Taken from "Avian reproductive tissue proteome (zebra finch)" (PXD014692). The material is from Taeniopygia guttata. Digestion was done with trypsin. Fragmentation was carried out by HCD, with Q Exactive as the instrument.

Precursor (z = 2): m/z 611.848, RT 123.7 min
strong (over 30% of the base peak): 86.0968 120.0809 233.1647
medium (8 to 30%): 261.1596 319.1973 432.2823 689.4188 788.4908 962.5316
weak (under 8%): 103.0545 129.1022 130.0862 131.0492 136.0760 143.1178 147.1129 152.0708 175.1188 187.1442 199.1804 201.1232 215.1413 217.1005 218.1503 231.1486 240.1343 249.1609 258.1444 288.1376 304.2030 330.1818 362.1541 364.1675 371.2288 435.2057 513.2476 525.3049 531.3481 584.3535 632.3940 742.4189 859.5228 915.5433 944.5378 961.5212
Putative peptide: FLCAVGTVLTAK (very strong)
Intensity explained: 89% | Backbone bonds with an ion: 10 of 11 | Protein: Hemoglobin alpha, subunit A (HBAA, B5G3P7) | Position in protein: 129-140 | Measured neutral mass: 1221.681 Da | Order taken from the database: F1-L2
Annotation: 86.10 is imm(L/I) | 120.08 is imm(F) | 129.10 is y1-H2O | 130.09 is y1-NH3 | 147.11 is y1 | 201.12 is y2-NH3 | 217.10 is internal-LC | 218.15 is y2 | 233.16 is a2 | 240.13 is internal-VGT-H2O | 258.14 is internal-VGT | 261.16 is b2 | 288.14 is internal-LCA | 319.20 is y3 | 364.17 is b3 | 371.23 is internal-GTVL | 432.28 is y4 | 435.21 is b4 | 531.35 is y5 | 632.39 is y6 | 689.42 is y7 | 788.49 is y8 | 859.52 is y9 | 962.53 is y10